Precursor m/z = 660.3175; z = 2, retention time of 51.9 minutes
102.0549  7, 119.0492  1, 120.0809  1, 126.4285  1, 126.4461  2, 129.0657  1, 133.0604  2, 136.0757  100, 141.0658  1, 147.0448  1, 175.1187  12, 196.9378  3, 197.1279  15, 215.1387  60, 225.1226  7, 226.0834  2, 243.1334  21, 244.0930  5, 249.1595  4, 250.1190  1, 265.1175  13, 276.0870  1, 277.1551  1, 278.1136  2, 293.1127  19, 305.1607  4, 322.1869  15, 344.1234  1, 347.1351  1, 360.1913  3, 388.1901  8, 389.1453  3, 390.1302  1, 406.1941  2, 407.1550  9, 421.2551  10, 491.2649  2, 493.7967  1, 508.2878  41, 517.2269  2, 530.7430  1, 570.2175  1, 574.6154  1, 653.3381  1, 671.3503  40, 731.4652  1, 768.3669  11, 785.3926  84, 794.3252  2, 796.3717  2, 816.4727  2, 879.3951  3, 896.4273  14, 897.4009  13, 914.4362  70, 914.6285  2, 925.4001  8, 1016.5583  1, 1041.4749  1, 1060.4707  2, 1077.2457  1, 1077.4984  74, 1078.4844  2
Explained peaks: y1 +R at 175.1187, y2 +F at 322.1869, y3 +V at 421.2551, y4 +S at 508.2878, y5 +Y at 671.3503, y6 +N at 785.3926, y7 +E at 914.4362, y8 +Y at 1077.4984, b2 +EL at 243.1334, b3 +Y at 406.1941, y2-17 at 305.1607, y4-17 at 491.2649, y5-18 at 653.3381, y6-17 at 768.3669, y7-18 at 896.4273, y7-17 at 897.4009, y8-17 at 1060.4707, y8-17^2 at 530.7430, b2-18 at 225.1226, b3-18 at 388.1901, b4-18 at 517.2269, a1 at 102.0549, a2 at 215.1387, internal EN-18 at 226.0834, internal EN at 244.0930, internal LY-28 at 249.1595, internal NY-28 at 250.1190, internal YE-28 at 265.1175, internal LY at 277.1551, internal NY at 278.1136, internal YE at 293.1127, internal YEN-18 at 389.1453, internal YEN at 407.1550, internal YENY at 570.2175, immonium F at 120.0809, immonium Y at 136.0757
Plausible peptides: {"ELYENYSVFR": 0.99}
Molecular formula: C61H86N14O19
Theoretical neutral mass: 1318.6194 Da
Precursor error: +0.8 ppm
Bonds covered: 8 of 9
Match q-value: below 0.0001
Precursor neutral mass: 1318.620 Da

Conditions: Taxonomy: Sordaria macrospora. Sample details: strain: R19027 (wild type); genotype: wild type; genome: PRJNA391581; material: mycelium; time: 7 days; medium: BMM liquid medium; method: trypsin digestion, pH 8. Cleavage enzyme: trypsin.